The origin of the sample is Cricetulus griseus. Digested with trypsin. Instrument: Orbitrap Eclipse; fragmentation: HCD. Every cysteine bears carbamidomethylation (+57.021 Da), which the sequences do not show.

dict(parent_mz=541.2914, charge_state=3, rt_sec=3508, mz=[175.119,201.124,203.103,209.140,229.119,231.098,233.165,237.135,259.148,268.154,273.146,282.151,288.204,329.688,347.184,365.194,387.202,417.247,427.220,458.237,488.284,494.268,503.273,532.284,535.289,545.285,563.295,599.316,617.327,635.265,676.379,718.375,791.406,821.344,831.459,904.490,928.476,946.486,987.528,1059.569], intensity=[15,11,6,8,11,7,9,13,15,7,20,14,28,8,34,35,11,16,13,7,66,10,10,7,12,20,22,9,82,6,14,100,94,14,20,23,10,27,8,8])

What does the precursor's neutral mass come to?
1620.852 Da, i.e. (m/z − 1.00728) × 3.

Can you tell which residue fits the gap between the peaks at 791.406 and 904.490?
The gap equals 113.084 and corresponds to leucine or isoleucine (L/I), which has a residue mass of 113.084.

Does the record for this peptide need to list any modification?
No, none to report.

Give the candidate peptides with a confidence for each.
  HVQPTLDLTEAELR 0.99

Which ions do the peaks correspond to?
718.375 (y6) | 791.406 (b7) | 617.327 (y5) | 488.284 (y4) | 365.194 (b3) | 347.184 (b3-H2O) | 288.204 (y2) | 946.486 (y8) | 904.490 (b8) | 563.295 (b5) | 545.285 (b5-H2O) | 273.146 (b5-H2O 2+) | 831.459 (y7) | 417.247 (y3) | 175.119 (y1) | 282.151 (b5 2+) | 676.379 (b6) | 237.135 (b2) | 427.220 (int(PTLD)) | 535.289 (precursor-H2O 3+) | 229.119 (int(LD)) | 201.124 (int(LD-CO)) | 387.202 (b7-H2O 2+) | 928.476 (y8-H2O) | 494.268 (b9-H2O 2+) | 503.273 (b9 2+) | 599.316 (y5-H2O) | 329.688 (b6-H2O 2+) | 987.528 (b9-H2O) | 209.140 (a2) | 1059.569 (y9) | 231.098 (int(TE)) | 203.103 (int(TE-CO))

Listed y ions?
y1, y2, y3, y4, y5, y6, y7, y8 and y9.